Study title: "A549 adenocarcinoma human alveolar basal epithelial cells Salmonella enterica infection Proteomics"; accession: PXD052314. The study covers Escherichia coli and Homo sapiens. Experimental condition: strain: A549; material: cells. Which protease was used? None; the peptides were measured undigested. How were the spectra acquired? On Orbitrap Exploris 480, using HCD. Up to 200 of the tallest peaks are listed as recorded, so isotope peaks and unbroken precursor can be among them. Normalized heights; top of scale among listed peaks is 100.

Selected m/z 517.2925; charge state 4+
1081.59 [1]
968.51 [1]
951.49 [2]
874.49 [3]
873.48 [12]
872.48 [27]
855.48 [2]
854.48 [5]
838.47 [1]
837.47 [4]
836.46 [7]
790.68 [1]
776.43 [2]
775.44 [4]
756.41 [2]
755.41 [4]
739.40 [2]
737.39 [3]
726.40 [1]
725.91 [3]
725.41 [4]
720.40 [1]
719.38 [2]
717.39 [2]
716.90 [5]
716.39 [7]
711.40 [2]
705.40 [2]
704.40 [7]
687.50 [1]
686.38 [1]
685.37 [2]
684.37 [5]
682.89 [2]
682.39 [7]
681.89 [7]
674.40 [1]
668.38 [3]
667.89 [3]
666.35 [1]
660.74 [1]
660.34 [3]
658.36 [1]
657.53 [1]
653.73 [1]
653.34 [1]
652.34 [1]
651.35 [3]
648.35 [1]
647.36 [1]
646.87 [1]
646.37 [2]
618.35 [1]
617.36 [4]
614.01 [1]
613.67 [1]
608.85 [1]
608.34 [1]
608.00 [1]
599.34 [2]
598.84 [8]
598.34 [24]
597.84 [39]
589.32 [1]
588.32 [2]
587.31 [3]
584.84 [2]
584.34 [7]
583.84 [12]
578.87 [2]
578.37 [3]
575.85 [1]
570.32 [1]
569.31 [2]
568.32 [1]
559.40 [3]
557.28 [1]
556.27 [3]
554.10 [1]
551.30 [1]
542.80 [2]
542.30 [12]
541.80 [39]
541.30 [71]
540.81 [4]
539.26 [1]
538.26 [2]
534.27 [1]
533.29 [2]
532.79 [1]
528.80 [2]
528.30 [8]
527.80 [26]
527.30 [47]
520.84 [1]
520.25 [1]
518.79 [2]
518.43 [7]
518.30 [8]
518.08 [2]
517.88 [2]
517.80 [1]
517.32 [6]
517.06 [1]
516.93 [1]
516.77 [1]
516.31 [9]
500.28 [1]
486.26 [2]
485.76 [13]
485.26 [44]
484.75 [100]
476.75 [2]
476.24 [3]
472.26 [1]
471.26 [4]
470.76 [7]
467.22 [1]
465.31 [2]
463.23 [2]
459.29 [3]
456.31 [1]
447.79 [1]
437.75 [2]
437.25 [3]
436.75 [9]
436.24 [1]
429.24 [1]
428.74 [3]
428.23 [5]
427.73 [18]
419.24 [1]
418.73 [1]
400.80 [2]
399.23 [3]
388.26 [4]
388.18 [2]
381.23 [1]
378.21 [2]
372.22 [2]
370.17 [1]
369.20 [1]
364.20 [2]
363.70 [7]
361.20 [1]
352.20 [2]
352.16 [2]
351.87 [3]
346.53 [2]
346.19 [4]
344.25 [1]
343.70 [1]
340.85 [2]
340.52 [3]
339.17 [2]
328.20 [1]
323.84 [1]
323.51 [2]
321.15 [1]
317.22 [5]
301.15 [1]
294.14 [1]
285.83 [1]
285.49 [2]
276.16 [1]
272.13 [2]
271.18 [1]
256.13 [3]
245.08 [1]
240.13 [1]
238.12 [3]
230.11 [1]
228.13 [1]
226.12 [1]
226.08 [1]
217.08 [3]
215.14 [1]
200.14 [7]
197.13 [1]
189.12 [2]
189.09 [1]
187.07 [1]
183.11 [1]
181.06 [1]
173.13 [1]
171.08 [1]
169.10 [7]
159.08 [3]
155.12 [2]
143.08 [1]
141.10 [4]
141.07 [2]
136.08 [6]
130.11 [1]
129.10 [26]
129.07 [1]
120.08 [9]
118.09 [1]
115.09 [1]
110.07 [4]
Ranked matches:
  RDGRGALQNIIPASTGAAKAV, probability 99%
Monoisotopic mass: 2065.1392 Da
Source protein: Glyceraldehyde-3-phosphate dehydrogenase (GAPDH, P04406)
Protein positions: 197-217
Protein's organism: Homo sapiens
Measured neutral mass: 2065.141 Da
Stretches of unproven order: R1-D2, G3-L7, T15-G16
Interpreted peaks: 115.09 int AA-CO, 118.09 y1, 129.07 int GA, 141.07 int AS-H2O, 141.10 int PA-CO, 143.08 int AA, 159.08 int AS, 169.10 int PA, 171.08 int ST-H2O, 189.09 int ST, 189.12 y2, 200.14 int AK, 228.13 int NI, 230.11 int TGA, 238.12 int PAS-H2O, 256.13 int PAS, 271.18 int AAK, 272.13 b2, 285.49 b8 3+, 301.15 int TGAA, 317.22 y3, 323.51 b9 3+, 323.84 b9 3+ isotope, 328.20 int GAAK, 343.70 y8-H2O 2+, 361.20 b10 3+, 363.70 b7 2+, 364.20 b7 2+ isotope, 388.26 y4, 418.73 b8-H2O 2+, 419.24 b8-H2O 2+ isotope, 427.73 b8 2+, 428.23 b8 2+ isotope, 428.74 b8 2+ 2nd isotope, 429.24 b8 2+ 3rd isotope, 436.75 y10 2+, 437.25 y10 2+ isotope, 437.75 y10 2+ 2nd isotope, 459.29 y5, 476.24 b9-NH3 2+, 476.75 b9-NH3 2+ isotope, 484.75 b9 2+, 485.26 b9 2+ isotope, 485.76 b9 2+ 2nd isotope, 486.26 b9 2+ 3rd isotope, 532.79 b10-NH3 2+, 541.30 b10 2+, 541.80 b10 2+ isotope, 542.30 b10 2+ 2nd isotope, 542.80 b10 2+ 3rd isotope, 597.84 b11 2+, 598.34 b11 2+ isotope, 598.84 b11 2+ 2nd isotope, 599.34 b11 2+ 3rd isotope, 617.36 y7, 646.37 b12 2+, 646.87 b12 2+ isotope, 647.36 b12 2+ 2nd isotope, 681.89 b13 2+, 682.39 b13 2+ isotope, 682.89 b13 2+ 2nd isotope, 704.40 y8, 705.40 y8 isotope, 716.39 b14-H2O 2+, 716.90 b14-H2O 2+ isotope, 717.39 b14-H2O 2+ 2nd isotope, 725.41 b14 2+, 725.91 b14 2+ isotope, 775.44 y9, 854.48 y10-H2O, 855.48 y10-H2O isotope, 872.48 y10, 873.48 y10 isotope, 874.49 y10 2nd isotope, 968.51 b9, 1081.59 b10